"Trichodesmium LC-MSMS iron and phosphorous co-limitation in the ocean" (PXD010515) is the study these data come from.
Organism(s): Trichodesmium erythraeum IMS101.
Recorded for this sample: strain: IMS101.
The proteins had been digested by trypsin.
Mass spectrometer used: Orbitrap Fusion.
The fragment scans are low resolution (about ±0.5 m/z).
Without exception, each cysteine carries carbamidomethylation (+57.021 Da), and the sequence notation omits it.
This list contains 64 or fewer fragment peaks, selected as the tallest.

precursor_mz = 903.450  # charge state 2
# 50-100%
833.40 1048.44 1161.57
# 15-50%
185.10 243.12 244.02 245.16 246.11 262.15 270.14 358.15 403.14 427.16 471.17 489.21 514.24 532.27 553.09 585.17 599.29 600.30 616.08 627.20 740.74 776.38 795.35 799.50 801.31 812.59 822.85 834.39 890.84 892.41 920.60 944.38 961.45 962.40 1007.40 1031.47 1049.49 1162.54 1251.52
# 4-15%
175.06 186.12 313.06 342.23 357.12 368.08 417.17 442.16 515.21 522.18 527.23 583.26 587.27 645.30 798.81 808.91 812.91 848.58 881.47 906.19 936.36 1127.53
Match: SSLDELLSQGSSLNEAR - 99%
Mods: none
Chemical formula: C73H124N22O31
Theoretical neutral mass: 1804.8803 Da
Cleavages seen: 9 of 16
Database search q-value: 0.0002
Measured neutral mass: 1804.885 Da
Order not fixed by the main ion series: S1-D4, S11-L13, N14-E15, A16-R17
Interpreted peaks: 246.11 -> y2, 489.21 -> y4, 776.38 -> y7, 833.40 -> y8, 417.17 -> y8^2, 961.45 -> y9, 1048.44 -> y10, 1161.57 -> y11, 403.14 -> b4, 532.27 -> b5, 645.30 -> b6, 357.12 -> y3-H2O, 358.15 -> y3-NH3, 471.17 -> y4-H2O, 944.38 -> y9-NH3, 1031.47 -> y10-NH3, 270.14 -> b3-H2O, 514.24 -> b5-H2O, 627.20 -> b6-H2O, 175.06 -> b2 or y1, 834.39 -> y8 13C, 962.40 -> y9 13C, 1049.49 -> y10 13C, 1162.54 -> y11 13C